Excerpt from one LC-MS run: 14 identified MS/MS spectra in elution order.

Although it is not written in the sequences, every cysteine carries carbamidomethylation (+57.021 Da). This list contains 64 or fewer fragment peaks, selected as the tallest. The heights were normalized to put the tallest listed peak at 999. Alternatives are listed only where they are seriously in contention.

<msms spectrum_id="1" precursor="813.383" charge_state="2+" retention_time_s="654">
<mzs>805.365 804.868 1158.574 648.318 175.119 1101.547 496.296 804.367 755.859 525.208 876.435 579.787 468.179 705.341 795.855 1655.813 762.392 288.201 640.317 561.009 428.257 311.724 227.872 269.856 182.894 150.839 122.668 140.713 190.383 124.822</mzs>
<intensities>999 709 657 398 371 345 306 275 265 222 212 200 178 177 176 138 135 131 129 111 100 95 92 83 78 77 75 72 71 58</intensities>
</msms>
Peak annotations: 175.119 y1 +R; 288.201 y2 +L; 496.296 y4 +AH; 762.392 y6 +HE; 876.435 y7 +N; 1101.547 y9 +PQ; 1158.574 y10 +G; 579.787 y10 2+; 648.318 y11 2+ +H; 705.341 y12 2+ +N; 755.859 y13 2+ +T; 468.179 b4; 525.208 b5 +G; 804.367 precursor-H2O 2+; 804.868 precursor-NH3 2+; 805.365 precursor-NH3 2+ isotope
Peptide: DTNHGPQNHEAHLR
ID confidence: 99%
Modifications: none; Explained intensity: 80%; Protein match: Cytosolic 10-formyltetrahydrofolate dehydrogenase (Aldh1l1, Q8R0Y6)

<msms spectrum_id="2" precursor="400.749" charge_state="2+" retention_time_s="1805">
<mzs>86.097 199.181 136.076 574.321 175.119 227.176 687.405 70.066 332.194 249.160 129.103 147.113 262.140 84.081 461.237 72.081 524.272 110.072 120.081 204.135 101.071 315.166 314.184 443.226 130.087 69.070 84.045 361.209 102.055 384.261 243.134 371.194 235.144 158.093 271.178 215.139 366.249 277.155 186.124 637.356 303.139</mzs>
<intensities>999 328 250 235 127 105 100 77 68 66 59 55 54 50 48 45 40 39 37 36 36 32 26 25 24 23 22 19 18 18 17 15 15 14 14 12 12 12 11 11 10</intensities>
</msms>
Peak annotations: 147.113 y1 +K; 204.135 y2 +G; 332.194 y3 +Q; 461.237 y4 +E; 574.321 y5 +L; 687.405 y6 +L; 227.176 b2 +IL; 129.103 y1-H2O; 130.087 y1-NH3; 186.124 y2-H2O; 314.184 y3-H2O; 315.166 y3-NH3; 443.226 y4-H2O; 637.356 b6-NH3; 199.181 a2; 215.139 internal-LE-CO; 243.134 internal-LE; 371.194 internal-LEQ; 84.045 immonium E-H2O; 84.081 immonium K-NH3; 86.097 immonium L/I; 101.071 immonium Q; 102.055 immonium E
Peptide: ILLEQGK
ID confidence: 98%
Modifications: none; Explained intensity: 73%

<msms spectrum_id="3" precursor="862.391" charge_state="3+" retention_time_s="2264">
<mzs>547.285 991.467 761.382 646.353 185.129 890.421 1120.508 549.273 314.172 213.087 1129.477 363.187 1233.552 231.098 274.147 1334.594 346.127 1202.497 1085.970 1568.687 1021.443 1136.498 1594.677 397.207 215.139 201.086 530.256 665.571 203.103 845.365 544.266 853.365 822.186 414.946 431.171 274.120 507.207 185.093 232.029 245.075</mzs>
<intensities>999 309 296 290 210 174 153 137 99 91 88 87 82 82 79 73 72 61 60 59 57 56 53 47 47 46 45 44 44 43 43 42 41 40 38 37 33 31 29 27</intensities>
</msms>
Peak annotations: 547.285 y5; 274.147 y5 2+; 646.353 y6 +V; 761.382 y7 +D; 890.421 y8 +E; 991.467 y9 +T; 1120.508 y10 +E; 1568.687 y14; 1021.443 y18 2+; 1085.970 y19 2+ +E; 1136.498 y20 2+ +T; 185.129 b2 +LA; 314.172 b3 +E; 544.266 b5 +TE; 1233.552 b11; 1334.594 b12 +T; 1594.677 b14 +ME; 530.256 y5-NH3; 397.207 b4-H2O; 201.086 internal-AE; 203.103 internal-ET-CO; 213.087 internal-ET-H2O; 231.098 internal-ET; 346.127 internal-ETD
Peptide: LAETEETDKSETMETEDVPTSSR
ID confidence: 99%
Modifications: none; Explained intensity: 81%; Protein match: Transferrin receptor protein 1 (Tfrc, Q62351)

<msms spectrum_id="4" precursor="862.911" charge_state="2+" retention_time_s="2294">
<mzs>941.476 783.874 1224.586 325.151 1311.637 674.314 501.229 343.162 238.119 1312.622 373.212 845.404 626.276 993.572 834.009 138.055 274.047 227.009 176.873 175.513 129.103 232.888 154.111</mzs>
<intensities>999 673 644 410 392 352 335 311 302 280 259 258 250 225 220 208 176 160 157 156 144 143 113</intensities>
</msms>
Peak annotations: 674.314 y6; 941.476 y9 +PGL; 1224.586 y12 +PAD; 1311.637 y13 +S; 783.874 y16 2+ +PSA; 343.162 b4; 501.229 b6 +AS; 238.119 b3-H2O; 325.151 b4-H2O
Peptide: ASPSASPADPGLPEGSER
ID confidence: 90%
Modifications: none; Explained intensity: 62%; Protein match: Regulator of G-protein signaling 20 (Rgs20, Q9QZB1)

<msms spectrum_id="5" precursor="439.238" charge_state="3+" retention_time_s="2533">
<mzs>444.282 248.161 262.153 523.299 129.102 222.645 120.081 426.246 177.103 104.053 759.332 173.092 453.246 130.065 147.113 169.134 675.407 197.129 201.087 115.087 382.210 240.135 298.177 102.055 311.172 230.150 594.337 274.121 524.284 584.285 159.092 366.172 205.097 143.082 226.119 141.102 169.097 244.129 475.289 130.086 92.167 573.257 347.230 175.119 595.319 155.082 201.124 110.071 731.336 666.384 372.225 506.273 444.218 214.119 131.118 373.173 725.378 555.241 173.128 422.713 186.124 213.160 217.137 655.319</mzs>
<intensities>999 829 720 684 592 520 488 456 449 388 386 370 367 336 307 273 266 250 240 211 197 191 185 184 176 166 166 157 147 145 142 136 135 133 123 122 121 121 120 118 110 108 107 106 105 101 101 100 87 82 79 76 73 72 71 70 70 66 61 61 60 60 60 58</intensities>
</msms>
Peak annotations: 147.113 y1 +K; 248.161 y2 +T; 347.230 y3 +V; 444.282 y4 +P; 222.645 y4 2+; 372.225 y6 2+ +WI; 201.087 b2 +AE; 573.257 b5 +DKE; 759.332 b6 +W; 129.102 y1-H2O; 130.086 y1-NH3; 230.150 y2-H2O; 555.241 b5-H2O; 173.092 a2; 731.336 a6; 298.177 internal-PVT; 373.173 internal-EDK; 102.055 immonium E; 159.092 immonium W
Peptide: AEDKEWIPVTK
ID confidence: 99%
Modifications: none; Explained intensity: 40%; Protein match: Small ribosomal subunit protein uS5 (Rps2, P25444)

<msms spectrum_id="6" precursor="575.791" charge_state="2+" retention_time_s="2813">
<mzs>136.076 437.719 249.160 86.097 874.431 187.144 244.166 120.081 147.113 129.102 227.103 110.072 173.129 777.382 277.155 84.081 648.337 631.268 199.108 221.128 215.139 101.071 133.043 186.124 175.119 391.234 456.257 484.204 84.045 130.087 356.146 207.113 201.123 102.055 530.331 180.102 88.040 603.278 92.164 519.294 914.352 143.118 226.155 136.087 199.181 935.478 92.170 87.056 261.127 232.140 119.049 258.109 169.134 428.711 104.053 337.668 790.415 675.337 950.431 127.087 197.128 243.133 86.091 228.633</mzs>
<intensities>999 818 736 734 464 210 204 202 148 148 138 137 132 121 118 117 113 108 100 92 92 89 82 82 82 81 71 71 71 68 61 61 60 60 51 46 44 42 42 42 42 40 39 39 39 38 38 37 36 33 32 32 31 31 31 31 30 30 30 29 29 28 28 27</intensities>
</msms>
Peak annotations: 147.113 y1 +K; 519.294 y4 +LVC; 648.337 y5 +E; 790.415 y7 +AA; 950.431 y8 +C; 201.123 b2 +SL; 129.102 y1-H2O; 130.087 y1-NH3; 173.129 a2; 84.045 immonium E-H2O; 84.081 immonium K-NH3; 86.097 immonium L/I; 102.055 immonium E; 133.043 immonium C(cam)
Peptide: SLCAAELVCK
ID confidence: 98%
Modifications: only the fixed ones; Explained intensity: 23%

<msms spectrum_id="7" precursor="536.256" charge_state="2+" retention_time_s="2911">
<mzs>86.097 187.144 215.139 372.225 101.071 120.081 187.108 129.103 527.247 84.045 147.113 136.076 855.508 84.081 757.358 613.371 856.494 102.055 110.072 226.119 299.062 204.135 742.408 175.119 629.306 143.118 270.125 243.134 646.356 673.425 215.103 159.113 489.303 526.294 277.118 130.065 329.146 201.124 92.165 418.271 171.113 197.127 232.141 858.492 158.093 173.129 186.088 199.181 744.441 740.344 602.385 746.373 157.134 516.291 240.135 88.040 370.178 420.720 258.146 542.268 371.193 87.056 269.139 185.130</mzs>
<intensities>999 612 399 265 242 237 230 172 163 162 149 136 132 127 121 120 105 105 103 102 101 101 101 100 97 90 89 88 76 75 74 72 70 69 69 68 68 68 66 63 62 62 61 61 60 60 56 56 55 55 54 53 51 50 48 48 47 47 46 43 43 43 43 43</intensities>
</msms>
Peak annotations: 175.119 y1 +R; 232.141 y2 +G; 542.268 y4 +YF; 629.306 y5 +S; 757.358 y6 +Q; 158.093 y1-NH3; 740.344 y6-NH3; 370.178 y6-H2O 2+; 101.071 a1; 527.247 precursor-H2O 2+; 84.045 immonium Q-NH3; 120.081 immonium F; 136.076 immonium Y
Peptide: QWQSYFGR
ID confidence: 99%
Modifications: none; Explained intensity: 20%; Protein match: Protein SCAI (Scai, Q8C8N2)

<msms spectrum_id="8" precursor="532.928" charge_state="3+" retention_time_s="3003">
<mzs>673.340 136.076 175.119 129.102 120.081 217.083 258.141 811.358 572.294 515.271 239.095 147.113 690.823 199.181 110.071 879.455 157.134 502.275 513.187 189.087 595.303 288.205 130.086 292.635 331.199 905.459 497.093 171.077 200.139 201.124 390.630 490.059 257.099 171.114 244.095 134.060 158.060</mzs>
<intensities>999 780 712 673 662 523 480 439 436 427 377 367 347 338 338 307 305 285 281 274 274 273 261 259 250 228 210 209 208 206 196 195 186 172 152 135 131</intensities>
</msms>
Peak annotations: 175.119 y1 +R; 515.271 y4 +PWG; 258.141 y4 2+; 572.294 y5 +G; 673.340 y6 +T; 513.187 b5; 257.099 b5 2+; 811.358 b8 +VQA; 110.071 immonium H
Peptide: GHGTCVQALTGPWGR
ID confidence: 90%
Modifications: only the fixed ones; Explained intensity: 33%; Protein match: Ankyrin repeat domain-containing protein 63 (Ankrd63, A2ARS0)

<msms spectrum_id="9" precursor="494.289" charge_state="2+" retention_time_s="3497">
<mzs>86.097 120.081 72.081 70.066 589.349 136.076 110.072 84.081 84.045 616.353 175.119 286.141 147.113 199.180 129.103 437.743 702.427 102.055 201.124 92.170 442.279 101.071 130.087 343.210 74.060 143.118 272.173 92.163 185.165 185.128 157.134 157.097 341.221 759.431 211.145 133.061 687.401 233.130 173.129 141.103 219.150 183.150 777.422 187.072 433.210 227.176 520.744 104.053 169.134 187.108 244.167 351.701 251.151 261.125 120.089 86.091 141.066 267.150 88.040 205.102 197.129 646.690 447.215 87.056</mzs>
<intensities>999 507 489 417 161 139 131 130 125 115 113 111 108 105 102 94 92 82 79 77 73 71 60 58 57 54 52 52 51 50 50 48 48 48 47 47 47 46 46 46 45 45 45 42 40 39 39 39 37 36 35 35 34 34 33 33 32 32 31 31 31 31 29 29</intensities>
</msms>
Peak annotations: 175.119 y1 +R; 272.173 y2 +P; 343.210 y3 +A; 442.279 y4 +V; 589.349 y5 +F; 702.427 y6 +L; 187.072 b2 +AD; 286.141 b3 +V; 70.066 immonium P; 72.081 immonium V; 86.097 immonium L/I; 88.040 immonium D; 120.081 immonium F
Peptide: ADVLFVAPR
ID confidence: 99%
Modifications: none; Explained intensity: 52%; Protein match: Nicastrin (Ncstn, P57716)

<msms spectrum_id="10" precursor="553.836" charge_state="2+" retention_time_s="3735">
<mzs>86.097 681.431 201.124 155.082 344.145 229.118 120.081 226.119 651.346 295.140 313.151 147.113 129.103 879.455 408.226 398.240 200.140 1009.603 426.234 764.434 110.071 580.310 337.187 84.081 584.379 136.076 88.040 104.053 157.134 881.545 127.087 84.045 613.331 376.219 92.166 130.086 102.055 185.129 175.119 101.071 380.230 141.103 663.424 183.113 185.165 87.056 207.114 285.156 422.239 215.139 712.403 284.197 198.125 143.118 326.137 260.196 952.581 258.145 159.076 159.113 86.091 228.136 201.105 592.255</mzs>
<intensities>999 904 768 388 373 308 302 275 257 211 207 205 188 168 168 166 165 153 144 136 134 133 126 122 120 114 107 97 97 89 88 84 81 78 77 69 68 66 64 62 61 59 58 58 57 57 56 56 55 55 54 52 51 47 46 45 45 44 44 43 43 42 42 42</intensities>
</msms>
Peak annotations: 147.113 y1 +K; 260.196 y2 +L; 584.379 y5 +PLN; 681.431 y6 +P; 881.545 y8 +SL; 952.581 y9 +A; 1009.603 y10 +G; 155.082 b2 +PG; 226.119 b3 +A; 313.151 b4 +S; 426.234 b5 +L; 129.103 y1-H2O; 130.086 y1-NH3; 295.140 b4-H2O; 408.226 b5-H2O; 127.087 a2; 198.125 a3; 285.156 a4; 398.240 a5; 159.076 internal-AS; 183.113 internal-SL-H2O; 200.140 internal-LN-CO; 201.124 internal-SL; 228.136 internal-LN; 422.239 internal-PPLN; 84.081 immonium K-NH3; 86.097 immonium L/I; 87.056 immonium N
Peptide: PGASLPPLNLK
ID confidence: 90%
Modifications: none; Explained intensity: 61%

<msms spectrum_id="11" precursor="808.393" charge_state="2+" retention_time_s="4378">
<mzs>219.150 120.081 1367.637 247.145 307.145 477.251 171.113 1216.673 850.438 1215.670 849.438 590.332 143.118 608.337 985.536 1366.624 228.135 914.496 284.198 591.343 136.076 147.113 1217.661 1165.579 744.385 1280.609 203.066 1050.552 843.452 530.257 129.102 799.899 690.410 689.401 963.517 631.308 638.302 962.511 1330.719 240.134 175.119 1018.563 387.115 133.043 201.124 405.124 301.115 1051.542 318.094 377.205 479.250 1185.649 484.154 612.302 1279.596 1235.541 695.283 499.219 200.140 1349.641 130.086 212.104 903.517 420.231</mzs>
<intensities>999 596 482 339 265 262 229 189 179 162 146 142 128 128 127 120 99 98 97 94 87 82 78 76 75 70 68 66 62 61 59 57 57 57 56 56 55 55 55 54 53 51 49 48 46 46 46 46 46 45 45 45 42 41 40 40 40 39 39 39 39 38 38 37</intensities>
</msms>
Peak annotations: 175.119 y1 +R; 530.257 y4 +PEE; 631.308 y5 +T; 744.385 y6 +L; 843.452 y7 +V; 914.496 y8 +A; 985.536 y9 +A; 1185.649 y11 +SL
Peptide: [-17.0265]-QGDM[+15.9949]SLAAVLTPEER
ID confidence: 90%
Modifications: cyclisation to pyroglutamate on the N-terminus and oxidation on M4; Explained intensity: 8%; Protein match: EPM2A-interacting protein 1 (Epm2aip1, Q8VEH5)

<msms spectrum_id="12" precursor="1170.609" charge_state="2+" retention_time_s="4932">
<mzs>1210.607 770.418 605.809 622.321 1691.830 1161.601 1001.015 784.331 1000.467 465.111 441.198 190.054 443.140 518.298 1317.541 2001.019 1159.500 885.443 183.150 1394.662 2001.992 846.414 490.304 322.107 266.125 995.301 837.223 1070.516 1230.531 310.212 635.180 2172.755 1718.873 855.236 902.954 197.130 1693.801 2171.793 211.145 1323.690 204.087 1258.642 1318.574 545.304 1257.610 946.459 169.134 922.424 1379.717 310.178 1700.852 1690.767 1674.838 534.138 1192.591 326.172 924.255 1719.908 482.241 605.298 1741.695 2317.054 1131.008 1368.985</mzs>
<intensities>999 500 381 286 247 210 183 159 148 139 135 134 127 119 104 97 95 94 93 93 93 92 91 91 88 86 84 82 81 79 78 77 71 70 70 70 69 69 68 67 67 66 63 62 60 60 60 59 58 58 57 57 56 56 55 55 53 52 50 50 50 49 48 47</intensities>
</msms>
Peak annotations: 310.178 y2 +YK; 622.321 y5 +PTN; 1257.610 y11; 1394.662 y12 +H; 1691.830 y15 +PTV; 846.414 y15 2+; 902.954 y16 2+ +L; 2001.019 y18 +PV; 1001.015 y18 2+; 1718.873 b16; 605.298 y5-NH3; 518.298 b5-H2O; 1700.852 b16-H2O; 1161.601 precursor-H2O 2+; 310.212 internal-IPV
Peptide: EPIPVLPTVHYNMGGIPTNYK
ID confidence: 90%
Modifications: none; Explained intensity: 24%; Protein match: Succinate dehydrogenase [ubiquinone] flavoprotein subunit, mitochondrial (Sdha, Q8K2B3)

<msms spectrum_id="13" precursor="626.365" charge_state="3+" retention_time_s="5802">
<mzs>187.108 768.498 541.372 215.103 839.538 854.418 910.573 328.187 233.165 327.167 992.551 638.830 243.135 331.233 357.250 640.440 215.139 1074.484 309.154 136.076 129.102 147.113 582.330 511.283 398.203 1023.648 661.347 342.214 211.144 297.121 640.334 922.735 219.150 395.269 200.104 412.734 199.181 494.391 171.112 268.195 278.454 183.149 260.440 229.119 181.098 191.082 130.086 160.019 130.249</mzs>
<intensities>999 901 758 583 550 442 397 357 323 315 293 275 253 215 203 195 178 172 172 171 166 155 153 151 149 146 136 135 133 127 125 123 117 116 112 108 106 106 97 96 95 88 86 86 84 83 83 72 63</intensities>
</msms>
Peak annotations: 147.113 y1 +K; 331.233 y3 +LA; 541.372 y5 +PI; 640.440 y6 +V; 768.498 y8 +GA; 839.538 y9 +A; 910.573 y10 +A; 1023.648 y11 +L; 215.103 b2 +DV; 328.187 b3 +L; 129.102 y1-H2O; 130.086 y1-NH3; 187.108 a2; 171.112 internal-AV; 183.149 internal-PI-CO; 200.104 internal-QA; 211.144 internal-PI; 215.139 internal-LE-CO; 243.135 internal-LE; 309.154 internal-PTQ-H2O; 327.167 internal-PTQ; 398.203 internal-PTQA
Peptide: DVLEPTQALAAGAVPILAK
ID confidence: 99%
Modifications: none; Explained intensity: 63%; Protein match: A-kinase anchor protein 12 (Akap12, Q9WTQ5)

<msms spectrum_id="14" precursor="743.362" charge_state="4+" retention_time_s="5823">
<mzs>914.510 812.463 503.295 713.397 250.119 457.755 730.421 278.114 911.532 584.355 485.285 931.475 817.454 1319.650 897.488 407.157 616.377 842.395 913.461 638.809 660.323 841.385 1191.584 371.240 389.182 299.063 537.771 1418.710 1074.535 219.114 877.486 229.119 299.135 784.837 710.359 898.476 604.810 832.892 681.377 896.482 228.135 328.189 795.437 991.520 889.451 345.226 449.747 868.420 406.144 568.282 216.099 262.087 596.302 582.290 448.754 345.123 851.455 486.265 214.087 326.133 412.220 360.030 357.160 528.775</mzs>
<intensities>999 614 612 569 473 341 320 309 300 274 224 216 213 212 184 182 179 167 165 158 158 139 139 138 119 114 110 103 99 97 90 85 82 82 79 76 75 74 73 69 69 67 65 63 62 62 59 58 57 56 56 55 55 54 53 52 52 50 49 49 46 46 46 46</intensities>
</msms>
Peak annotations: 345.226 y3 +GLR; 503.295 y5 +GT; 616.377 y6 +L; 730.421 y7 +N; 817.454 y8 +S; 914.510 y9 +P; 457.755 y9 2+; 1074.535 y10 +C; 537.771 y10 2+; 278.114 b2 +NY; 407.157 b3 +E; 784.837 b12 2+; 841.385 b13 2+ +I; 485.285 y5-H2O; 486.265 y5-NH3; 713.397 y7-NH3; 897.488 y9-NH3; 448.754 y9-H2O 2+; 250.119 a2; 216.099 internal-GTG; 228.135 internal-NL; 262.087 internal-TC; 299.135 internal-PSN; 345.123 internal-CPS; 412.220 internal-PSNL; 681.377 internal-PHLGYI
Peptide: NYEFM[+15.9949]WNPHLGYILTCPSNLGTGLR isolated at M+1
ID confidence: 90%
Modifications: oxidation on M5; Explained intensity: 56%
Probable co-eluting peptide: AFLDFHSLPYQVVEVNPVR/3 at m/z 744.06, with 219.114 b2; 371.240 y3; 584.355 y5; 812.463 y7; 911.532 y8; 1191.584 b10; 1319.650 b11; 1418.710 b12

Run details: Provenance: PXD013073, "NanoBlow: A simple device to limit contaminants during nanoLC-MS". Species: Mus musculus. The study tests a simple gas-curtain device (NanoBlow) that keeps contaminant ions out of the mass spectrometer inlet during nanoLC-MS. A mouse brain tryptic digest was injected repeatedly at two peptide loads to follow contaminant build-up and peptide identifications over many injections. Experimental condition: material: brain tryptic digest; dose: 100 ng peptide injected. Proteins were subjected to digestion with trypsin. Fragmentation: HCD; instrument: Q Exactive.